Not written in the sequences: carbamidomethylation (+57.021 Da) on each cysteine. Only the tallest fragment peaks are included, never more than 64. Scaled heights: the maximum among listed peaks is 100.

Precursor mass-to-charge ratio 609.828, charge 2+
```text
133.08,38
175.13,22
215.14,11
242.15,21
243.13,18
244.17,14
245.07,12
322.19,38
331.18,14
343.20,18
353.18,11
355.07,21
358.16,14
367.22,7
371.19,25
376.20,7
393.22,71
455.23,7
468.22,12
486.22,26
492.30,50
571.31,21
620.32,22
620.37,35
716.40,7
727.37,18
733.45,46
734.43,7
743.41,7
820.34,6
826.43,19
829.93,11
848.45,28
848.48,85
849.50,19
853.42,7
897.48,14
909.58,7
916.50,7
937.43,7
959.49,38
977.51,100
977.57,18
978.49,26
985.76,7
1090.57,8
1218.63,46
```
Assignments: 175.13 = y1 | 242.15 = b2 | 322.19 = y2 | 343.20 = a3 | 353.18 = b3-H2O | 371.19 = b3 | 376.20 = y3-NH3 | 393.22 = y3 | 468.22 = b4-NH3 | 492.30 = y4 | 716.40 = y6-H2O | 727.37 = b6 | 826.43 = b7 | 848.48 = y7 | 849.50 = y7 M+1 | 897.48 = b8 | 977.51 = y8 | 1090.57 = y9
Best match: KLENELVAM[Oxidation]R (secure, 99%)
Calculated monoisotopic mass: 1217.6438 Da
Backbone bonds with an ion: 7 of 9

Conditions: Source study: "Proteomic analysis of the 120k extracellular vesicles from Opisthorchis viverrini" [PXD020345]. The material is from Opisthorchis viverrini. Recorded for this sample: material: 120k extracellular vesicles from adult worm excretory/secretory products; medium: RPMI 1640 with 1% glucose; extract: intravesicular cargo proteins (sonication release); fraction: gel slice 2. Cleavage enzyme: trypsin. Spectrometer: TripleTOF 6600. Fragment tolerance: 0.5 m/z.